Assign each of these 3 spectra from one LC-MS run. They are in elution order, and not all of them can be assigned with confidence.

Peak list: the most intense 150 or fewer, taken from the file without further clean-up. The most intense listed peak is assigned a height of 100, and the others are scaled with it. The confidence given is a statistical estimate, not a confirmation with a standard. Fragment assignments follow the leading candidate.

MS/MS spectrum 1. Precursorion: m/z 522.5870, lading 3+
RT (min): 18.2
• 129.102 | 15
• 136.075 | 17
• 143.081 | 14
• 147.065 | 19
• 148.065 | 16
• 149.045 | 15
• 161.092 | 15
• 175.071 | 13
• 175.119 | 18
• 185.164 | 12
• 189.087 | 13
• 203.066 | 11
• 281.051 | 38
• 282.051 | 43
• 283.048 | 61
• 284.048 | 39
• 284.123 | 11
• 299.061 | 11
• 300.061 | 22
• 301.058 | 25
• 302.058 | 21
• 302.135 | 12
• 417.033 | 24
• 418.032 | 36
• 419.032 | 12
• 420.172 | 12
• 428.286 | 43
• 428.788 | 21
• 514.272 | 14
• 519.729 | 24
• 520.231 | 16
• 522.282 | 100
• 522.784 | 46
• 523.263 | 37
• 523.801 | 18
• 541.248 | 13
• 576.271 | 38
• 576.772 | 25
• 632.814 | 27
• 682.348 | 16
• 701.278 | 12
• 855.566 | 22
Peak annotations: 175.071 (a2); 175.119 (y1); 203.066 (b2); 284.123 (b3-H2O); 302.135 (b3); 519.729 (y8++); 520.231 (y8++ iso1); 541.248 (y4); 576.271 (y9++); 576.772 (y9++ iso1); 632.814 (y10++); 682.348 (y11++); 701.278 (y5)
ID: DSVIISLHC[Carbamidomethyl]HNDR
Assignment confidence: 50%
Other possibilities: DSVLISLHC[Carbamidomethyl]HNDR (50%)
Precursor neutral mass: 1564.739 Da

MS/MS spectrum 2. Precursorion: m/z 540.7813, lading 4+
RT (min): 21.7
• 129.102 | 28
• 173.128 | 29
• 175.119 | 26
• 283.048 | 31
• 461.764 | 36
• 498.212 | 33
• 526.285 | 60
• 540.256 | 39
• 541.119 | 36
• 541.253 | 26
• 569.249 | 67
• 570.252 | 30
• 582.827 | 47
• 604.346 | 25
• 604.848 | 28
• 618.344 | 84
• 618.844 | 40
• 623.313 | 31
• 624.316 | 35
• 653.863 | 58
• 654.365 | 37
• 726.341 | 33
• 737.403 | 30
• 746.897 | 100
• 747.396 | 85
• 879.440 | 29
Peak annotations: 175.119 (y1); 461.764 (b9++); 498.212 (y3); 526.285 (b10++); 569.249 (y4); 570.252 (y4 iso1); 582.827 (b11++); 618.344 (b12++); 618.844 (b12++ iso1); 653.863 (b13++); 654.365 (b13++ iso1); 746.897 (b15++); 747.396 (b15++ iso1)
ID: RLPLGGGRDEIAAEGVAC[Carbamidomethyl]YR
Assignment confidence: 90%
Precursor mass error: +2.6 ppm
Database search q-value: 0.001
Precursor neutral mass: 2159.096 Da

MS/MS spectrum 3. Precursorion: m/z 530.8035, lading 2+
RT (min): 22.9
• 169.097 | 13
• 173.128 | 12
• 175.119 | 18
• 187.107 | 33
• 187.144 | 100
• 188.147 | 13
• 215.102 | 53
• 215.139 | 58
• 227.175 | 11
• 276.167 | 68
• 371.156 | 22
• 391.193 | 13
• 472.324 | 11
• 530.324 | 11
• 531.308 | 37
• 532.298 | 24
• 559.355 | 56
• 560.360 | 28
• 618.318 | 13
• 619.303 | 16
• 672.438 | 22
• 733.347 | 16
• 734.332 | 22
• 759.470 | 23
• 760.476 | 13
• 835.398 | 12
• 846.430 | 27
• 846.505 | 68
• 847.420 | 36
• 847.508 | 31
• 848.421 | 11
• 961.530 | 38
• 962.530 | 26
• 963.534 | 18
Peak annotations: 175.119 (y1); 187.107 (a2); 215.102 (b2); 227.175 (int(II)); 371.156 (b4-H2O); 472.324 (y4); 559.355 (y5); 560.360 (y5 iso1); 672.438 (y6); 759.470 (y7); 760.476 (y7 iso1); 846.505 (y8); 847.508 (y8 iso1); 961.530 (y9); 962.530 (y9 iso1); 963.534 (y9 iso2)
ID: VDSSLSIIAR
Assignment confidence: 99%
Precursor mass error: +0.0 ppm
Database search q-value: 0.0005
Precursor neutral mass: 1059.592 Da

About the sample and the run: Proteins briefly run into SDS-PAGE, excised as a single band, trypsin-digested; peptides analysed by LC-MS/MS on an Orbitrap Astral. Recorded for this sample: material: biological traces on historical clothing; extract: SDS-PAGE single band, trypsin digest. Digestion was done with trypsin. The instrument was Orbitrap Astral.